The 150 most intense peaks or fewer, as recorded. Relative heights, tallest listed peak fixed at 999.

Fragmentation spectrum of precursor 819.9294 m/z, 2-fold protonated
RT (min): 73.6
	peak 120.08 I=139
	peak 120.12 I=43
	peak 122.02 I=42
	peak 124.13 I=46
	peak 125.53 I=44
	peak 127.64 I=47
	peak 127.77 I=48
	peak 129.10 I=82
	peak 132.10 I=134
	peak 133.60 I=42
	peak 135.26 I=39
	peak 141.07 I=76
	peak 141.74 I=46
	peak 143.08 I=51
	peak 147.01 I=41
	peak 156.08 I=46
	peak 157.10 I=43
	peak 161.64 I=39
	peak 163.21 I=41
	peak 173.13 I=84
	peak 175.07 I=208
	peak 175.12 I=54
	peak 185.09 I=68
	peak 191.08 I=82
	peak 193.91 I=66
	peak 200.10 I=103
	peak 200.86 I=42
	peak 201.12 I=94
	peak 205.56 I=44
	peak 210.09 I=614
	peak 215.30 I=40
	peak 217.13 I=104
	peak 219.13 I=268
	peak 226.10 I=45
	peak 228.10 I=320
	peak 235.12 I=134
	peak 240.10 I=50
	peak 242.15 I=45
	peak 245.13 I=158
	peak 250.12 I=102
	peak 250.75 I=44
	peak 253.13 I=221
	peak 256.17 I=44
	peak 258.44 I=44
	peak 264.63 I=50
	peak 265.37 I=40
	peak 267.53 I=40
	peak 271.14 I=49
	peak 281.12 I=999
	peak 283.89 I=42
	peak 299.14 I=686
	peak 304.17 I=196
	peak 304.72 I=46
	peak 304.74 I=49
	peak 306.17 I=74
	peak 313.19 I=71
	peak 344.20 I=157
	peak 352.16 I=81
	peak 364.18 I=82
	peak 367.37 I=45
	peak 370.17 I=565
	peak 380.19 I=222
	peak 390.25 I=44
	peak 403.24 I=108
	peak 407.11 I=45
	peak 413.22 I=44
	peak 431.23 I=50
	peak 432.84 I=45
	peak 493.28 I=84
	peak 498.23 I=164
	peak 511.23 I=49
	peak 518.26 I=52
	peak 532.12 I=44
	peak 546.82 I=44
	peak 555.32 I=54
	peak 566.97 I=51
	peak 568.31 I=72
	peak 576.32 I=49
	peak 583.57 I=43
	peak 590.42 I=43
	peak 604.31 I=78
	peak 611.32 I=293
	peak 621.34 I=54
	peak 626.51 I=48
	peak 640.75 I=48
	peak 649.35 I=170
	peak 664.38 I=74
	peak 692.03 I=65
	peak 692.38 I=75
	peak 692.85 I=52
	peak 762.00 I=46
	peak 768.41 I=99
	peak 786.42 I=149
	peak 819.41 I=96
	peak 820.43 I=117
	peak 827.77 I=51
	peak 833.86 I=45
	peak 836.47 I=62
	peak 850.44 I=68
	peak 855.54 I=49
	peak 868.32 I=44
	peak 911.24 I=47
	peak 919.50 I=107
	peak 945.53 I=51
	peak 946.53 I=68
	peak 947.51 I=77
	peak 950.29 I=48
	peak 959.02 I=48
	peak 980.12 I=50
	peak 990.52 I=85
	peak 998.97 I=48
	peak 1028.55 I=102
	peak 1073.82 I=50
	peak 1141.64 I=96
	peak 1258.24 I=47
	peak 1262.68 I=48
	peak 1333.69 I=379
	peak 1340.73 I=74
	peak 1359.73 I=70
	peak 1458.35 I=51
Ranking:
* [Carbamyl]-PSAAQLLEHPFVSSI: firm, 99%
Modifications: carbamylation on the N-terminus
Monoisotopic mass: 1637.8413 Da
Bond coverage: 11 of 14
Peak labels:
132.10,y1
219.13,y2
306.17,y3
649.35,y6
786.42,y7
1028.55,y9
1141.64,y10
1340.73,y12
141.07,b1
228.10,b2
299.14,b3
370.17,b4
498.23,b5
611.32,b6
990.52,b9
1333.69,b12
201.12,y2-H2O
768.41,y7-H2O
210.09,b2-H2O
281.12,b3-H2O
352.16,b4-H2O
200.10,a2
271.14,a3
143.08,internal AA
175.07,internal SS
217.13,internal PF-CO
235.12,internal HP
242.15,internal QL
245.13,internal PF
313.19,internal AQL
344.20,internal PFV
380.19,internal LEH
431.23,internal PFVS
493.28,internal LLEH
511.23,internal EHPF
518.26,internal PFVSS
120.08,F immonium

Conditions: The sample derives from Homo sapiens. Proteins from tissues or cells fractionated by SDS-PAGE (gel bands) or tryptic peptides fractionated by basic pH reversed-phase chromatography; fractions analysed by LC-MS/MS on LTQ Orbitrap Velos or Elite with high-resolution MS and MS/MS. Sample details: clinical group: histologically normal; time: adult; material: monocytes; extract: basic reversed-phase peptide fractionation; method: basic reversed-phase fractionation, LTQ Orbitrap Elite; fraction: 20. Method used for fragmentation: HCD.